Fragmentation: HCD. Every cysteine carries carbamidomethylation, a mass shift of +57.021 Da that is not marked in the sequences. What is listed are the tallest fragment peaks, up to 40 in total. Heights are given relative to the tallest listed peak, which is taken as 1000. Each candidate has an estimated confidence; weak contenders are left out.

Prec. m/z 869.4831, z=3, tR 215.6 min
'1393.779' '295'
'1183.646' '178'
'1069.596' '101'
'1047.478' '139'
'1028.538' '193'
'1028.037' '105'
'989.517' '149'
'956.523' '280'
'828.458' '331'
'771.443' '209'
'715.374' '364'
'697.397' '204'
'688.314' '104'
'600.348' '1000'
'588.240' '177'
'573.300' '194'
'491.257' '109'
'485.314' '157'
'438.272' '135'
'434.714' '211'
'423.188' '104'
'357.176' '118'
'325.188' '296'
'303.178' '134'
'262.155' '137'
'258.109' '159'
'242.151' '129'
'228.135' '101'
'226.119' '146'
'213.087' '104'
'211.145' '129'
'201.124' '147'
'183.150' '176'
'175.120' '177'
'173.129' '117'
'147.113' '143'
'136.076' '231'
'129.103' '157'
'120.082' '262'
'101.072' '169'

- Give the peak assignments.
  y(1) = 175.120, y(2) = 303.178, y(5) = 600.348, y(6) = 715.374, y(7) = 828.458, y(8) = 956.523, y(9) = 1069.596, y(10) = 1183.646, y(12) = 1393.779, y(12)++ = 697.397, b(2) = 258.109, b(3) = 357.176, a(1) = 101.072, int(VT-CO) = 173.129, int(PL-CO) = 183.150, int(VT) = 201.124, int(PL) = 211.145, int(DP) = 213.087, int(LN) = 228.135, int(LQ) = 242.151, int(PLN) = 325.188, int(PLNL) = 438.272

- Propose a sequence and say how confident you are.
  QEVTVNQSLLTPLNLQIDPSIQR
Estimated confidence: confident
Alternatives: n/a

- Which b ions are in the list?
  b2 and b3.